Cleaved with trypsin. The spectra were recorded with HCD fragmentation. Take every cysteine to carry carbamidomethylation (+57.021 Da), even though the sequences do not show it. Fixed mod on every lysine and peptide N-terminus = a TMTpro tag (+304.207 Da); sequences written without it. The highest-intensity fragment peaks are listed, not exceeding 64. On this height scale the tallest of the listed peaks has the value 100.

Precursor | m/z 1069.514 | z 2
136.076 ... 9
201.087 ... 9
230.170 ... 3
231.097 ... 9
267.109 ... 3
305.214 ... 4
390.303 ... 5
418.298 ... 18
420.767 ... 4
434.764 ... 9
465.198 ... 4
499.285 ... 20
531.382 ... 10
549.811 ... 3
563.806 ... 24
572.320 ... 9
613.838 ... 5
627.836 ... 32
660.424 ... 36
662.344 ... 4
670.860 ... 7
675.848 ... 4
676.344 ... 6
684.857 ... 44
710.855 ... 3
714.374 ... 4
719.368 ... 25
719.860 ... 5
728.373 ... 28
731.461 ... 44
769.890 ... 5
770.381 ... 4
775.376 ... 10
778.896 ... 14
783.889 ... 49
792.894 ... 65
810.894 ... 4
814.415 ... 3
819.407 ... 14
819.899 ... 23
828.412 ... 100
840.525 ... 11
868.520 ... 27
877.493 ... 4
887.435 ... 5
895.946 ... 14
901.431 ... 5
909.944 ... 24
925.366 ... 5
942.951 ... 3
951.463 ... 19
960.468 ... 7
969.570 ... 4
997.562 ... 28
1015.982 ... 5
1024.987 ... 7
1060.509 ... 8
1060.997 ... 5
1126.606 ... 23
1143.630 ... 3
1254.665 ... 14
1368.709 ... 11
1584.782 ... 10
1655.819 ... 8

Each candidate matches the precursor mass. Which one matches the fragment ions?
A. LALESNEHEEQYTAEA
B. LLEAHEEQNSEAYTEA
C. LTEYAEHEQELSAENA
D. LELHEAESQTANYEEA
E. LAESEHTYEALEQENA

LLEAHEEQNSEAYTEA, candidate B. How many b and y ions does each candidate match? 6 for A, 19 for B, 2 for C, 8 for D and 2 for E.

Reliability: 99%
Annotated peaks:
b1: 418.30
b2: 531.38
b3: 660.42
b4: 731.46
b5: 868.52
b6: 997.56
b7: 1126.61
b8: 1254.67
b8(2+): 627.84
b9: 1368.71
b9(2+): 684.86
b10(2+): 728.37
b11: 1584.78
b11(2+): 792.89
b12: 1655.82
b12(2+): 828.41
b13(2+): 909.94
b14(2+): 960.47
b15(2+): 1024.99
y2-H2O: 201.09
y4-H2O: 465.20
b9-H2O(2+): 675.85
b9-NH3(2+): 676.34
b10-H2O(2+): 719.37
b10-NH3(2+): 719.86
b11-H2O(2+): 783.89
b12-H2O(2+): 819.41
b12-NH3(2+): 819.90
b13-NH3(2+): 901.43
b14-H2O(2+): 951.46
b15-H2O(2+): 1015.98
a1: 390.30
a5: 840.53
a6: 969.57
parent-H2O(2+): 1060.51
parent-NH3(2+): 1061.00
int TE: 231.10
int HE: 267.11
imm Y: 136.08
cleaved tag: 305.21